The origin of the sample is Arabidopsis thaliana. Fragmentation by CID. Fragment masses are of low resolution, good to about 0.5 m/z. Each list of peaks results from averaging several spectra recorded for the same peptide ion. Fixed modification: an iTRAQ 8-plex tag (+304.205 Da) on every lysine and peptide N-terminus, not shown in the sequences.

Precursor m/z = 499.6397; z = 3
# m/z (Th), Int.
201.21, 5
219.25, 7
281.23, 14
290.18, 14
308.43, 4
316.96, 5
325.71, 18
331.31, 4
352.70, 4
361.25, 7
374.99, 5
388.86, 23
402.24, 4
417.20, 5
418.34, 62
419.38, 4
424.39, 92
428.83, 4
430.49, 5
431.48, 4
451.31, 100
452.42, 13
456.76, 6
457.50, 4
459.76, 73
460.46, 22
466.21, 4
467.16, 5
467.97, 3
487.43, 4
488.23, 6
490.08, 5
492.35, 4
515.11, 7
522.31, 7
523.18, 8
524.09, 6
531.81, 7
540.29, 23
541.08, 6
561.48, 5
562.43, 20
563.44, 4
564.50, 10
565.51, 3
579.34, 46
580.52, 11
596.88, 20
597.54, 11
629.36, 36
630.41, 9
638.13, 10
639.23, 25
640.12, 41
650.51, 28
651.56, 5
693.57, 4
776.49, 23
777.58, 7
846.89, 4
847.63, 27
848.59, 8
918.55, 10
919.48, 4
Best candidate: LPGGFAAQK (0.99)
Elemental formula: C55[13C]14H113N17[15N]2O17
Monoisotopic mass: 1495.8972 Da
Explained intensity: 69%
Bond coverage: 6 of 8
Source protein: Small ribosomal subunit protein uS9c (RPS9, Q9XJ27)
Location: 74-82
Species: Arabidopsis thaliana
Assigned peaks:
m/z 290.18: y2^2
m/z 325.71: y3^2
m/z 361.25: y4^2
m/z 388.86: b5^2
m/z 418.34: b1
m/z 419.38: b1 isotope
m/z 424.39: b6^2
m/z 451.31: y1
m/z 452.42: y1 isotope
m/z 459.76: b7^2
m/z 487.43: a2
m/z 540.29: y8^2
m/z 562.43: y2-NH3
m/z 563.44: y2-NH3 isotope
m/z 579.34: y2
m/z 580.52: y2 isotope
m/z 629.36: b4
m/z 630.41: b4 isotope
m/z 650.51: y3
m/z 651.56: y3 isotope
m/z 776.49: b5
m/z 777.58: b5 isotope
m/z 847.63: b6
m/z 848.59: b6 isotope
m/z 918.55: b7
m/z 919.48: b7 isotope